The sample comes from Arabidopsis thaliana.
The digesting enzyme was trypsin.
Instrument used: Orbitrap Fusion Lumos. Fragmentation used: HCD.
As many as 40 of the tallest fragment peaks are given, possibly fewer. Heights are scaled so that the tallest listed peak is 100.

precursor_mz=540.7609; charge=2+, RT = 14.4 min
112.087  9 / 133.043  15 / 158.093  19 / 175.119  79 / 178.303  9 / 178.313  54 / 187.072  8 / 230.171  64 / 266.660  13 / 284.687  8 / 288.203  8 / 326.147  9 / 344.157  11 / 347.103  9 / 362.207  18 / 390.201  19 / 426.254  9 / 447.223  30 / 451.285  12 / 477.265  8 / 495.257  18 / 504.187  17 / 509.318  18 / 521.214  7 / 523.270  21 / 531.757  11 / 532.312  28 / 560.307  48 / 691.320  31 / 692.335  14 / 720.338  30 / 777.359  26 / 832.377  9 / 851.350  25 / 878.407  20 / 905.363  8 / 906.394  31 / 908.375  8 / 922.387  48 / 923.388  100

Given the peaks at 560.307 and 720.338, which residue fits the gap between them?
The difference is 160.031, which corresponds to cysteine (C) with carbamidomethylation, residue mass 160.031.

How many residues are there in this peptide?
The peptide is 7 residues long.

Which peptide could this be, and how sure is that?
(tmt)-C(cam)GIC(cam)GER
Chance of being right: 99%
Lower-ranked matches: none in contention

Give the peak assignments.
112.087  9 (imm(R-NH3)) / 133.043  15 (imm(C(cam))) / 158.093  19 (y(1)-NH3) / 175.119  79 (y(1)) / 178.303  9 (n/a) / 178.313  54 (n/a) / 187.072  8 (internal-GE) / 230.171  64 (intact tag) / 266.660  13 (n/a) / 284.687  8 (n/a) / 288.203  8 (n/a) / 326.147  9 (n/a) / 344.157  11 (y(3)-NH3) / 347.103  9 (internal-C(cam)GE) / 362.207  18 (a(1)) / 390.201  19 (b(1)) / 426.254  9 (n/a) / 447.223  30 (b(2)) / 451.285  12 (n/a) / 477.265  8 (n/a) / 495.257  18 (n/a) / 504.187  17 (y(4)-NH3) / 509.318  18 (n/a) / 521.214  7 (y(4)) / 523.270  21 (n/a) / 531.757  11 (precursor-H2O²⁺) / 532.312  28 (a(3)) / 560.307  48 (b(3)) / 691.320  31 (y(6)) / 692.335  14 (n/a) / 720.338  30 (b(4)) / 777.359  26 (b(5)) / 832.377  9 (n/a) / 851.350  25 (n/a) / 878.407  20 (a(6)) / 905.363  8 (n/a) / 906.394  31 (b(6)) / 908.375  8 (n/a) / 922.387  48 (n/a) / 923.388  100 (n/a)

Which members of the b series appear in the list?
b1, b2, b3, b4, b5 and b6.

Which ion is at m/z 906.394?
The peak at m/z 906.394 comes from b(6), that is, the first 6 residues (CGICGE), charge 1+.